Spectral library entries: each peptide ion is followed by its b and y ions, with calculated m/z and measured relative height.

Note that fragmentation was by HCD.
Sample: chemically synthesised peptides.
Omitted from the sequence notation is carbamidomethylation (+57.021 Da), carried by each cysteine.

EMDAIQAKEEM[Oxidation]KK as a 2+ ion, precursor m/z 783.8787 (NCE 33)
147.11 4211 y1, 261.09 1578 b2, 275.21 3948 y2, 376.12 5791 b3, 422.24 3157 y3, 447.15 10000 b4, 504.26 1316 y8++, 551.29 2368 y4,
560.24 3157 b5, 560.81 2632 y9++, 596.32 6055 y10++, 653.84 3684 y11++, 680.33 3948 y5, 688.30 1316 b6, 719.36 5000 y12++, 759.33 1053 b7,
808.42 4736 y6, 879.46 8687 y7, 887.43 263 b8, 1007.52 8423 y8, 1016.47 1578 b9, 1120.60 3157 y9, 1145.51 1842 b10, 1191.64 1316 y10,
1292.55 789 b11, 1306.67 2106 y11, 1420.64 526 b12

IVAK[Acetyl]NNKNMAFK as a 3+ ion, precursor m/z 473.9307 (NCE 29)
147.11 1400 y1, 213.16 1100 b2, 284.20 200 b3, 294.18 1100 y2, 365.22 400 y3, 483.74 300 y8++, 496.26 300 y4, 568.80 1600 y9++,
604.32 10000 y10++, 610.30 400 y5, 653.85 5000 y11++, 738.40 300 y6, 852.44 300 y7, 966.48 1300 y8

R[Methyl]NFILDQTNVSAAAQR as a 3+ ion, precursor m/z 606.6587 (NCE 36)
175.12 1100 y1, 273.16 400 b4++, 285.17 300 b2, 303.18 300 y2, 329.71 200 b5++, 374.21 800 y3, 387.22 200 b6++, 432.24 1700 b3,
445.25 1899 y4, 501.77 300 b8++, 516.29 2900 y5, 545.32 3999 b4, 603.32 10000 y6, 608.33 300 b10++, 658.40 3999 b5, 702.39 2400 y7,
773.43 5298 b6, 816.43 2200 y8, 901.49 1899 b7, 917.48 900 y9, 1002.54 500 b8, 1045.54 100 y10, 1116.58 1100 b9, 1160.57 200 y11

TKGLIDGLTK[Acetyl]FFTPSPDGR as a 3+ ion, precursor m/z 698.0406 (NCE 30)
175.12 100 y1, 222.61 200 y4++, 230.15 400 b2, 232.14 2200 y2, 266.13 200 y5++, 314.66 2100 y6++, 347.17 500 y3, 365.18 700 y7++,
400.26 100 b4, 444.22 2000 y4, 513.34 500 b5, 531.25 900 y5, 535.32 400 b10++, 628.30 10000 y6, 729.35 3201 y7, 732.91 500 b13++,
798.47 600 b8, 876.42 2900 y8, 899.52 700 b9, 1023.49 1500 y9, 1069.63 1100 b10, 1193.59 200 y10, 1216.69 1200 b11, 1363.76 200 b12,
1464.81 200 b13